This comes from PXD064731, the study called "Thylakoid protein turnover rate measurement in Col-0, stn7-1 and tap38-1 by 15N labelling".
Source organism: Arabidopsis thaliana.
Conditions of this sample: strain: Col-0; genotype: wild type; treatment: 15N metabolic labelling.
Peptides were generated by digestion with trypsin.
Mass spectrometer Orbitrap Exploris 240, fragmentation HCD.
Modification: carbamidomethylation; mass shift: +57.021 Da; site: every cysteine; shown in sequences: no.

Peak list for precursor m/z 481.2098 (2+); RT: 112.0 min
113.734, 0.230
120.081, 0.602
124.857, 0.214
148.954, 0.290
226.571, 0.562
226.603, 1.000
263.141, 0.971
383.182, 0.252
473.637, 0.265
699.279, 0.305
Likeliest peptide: VYYCTQQ
ID confidence: 0.60
Observed mass: 960.405 Da
Peak annotations:
263.141,b2
699.279,y5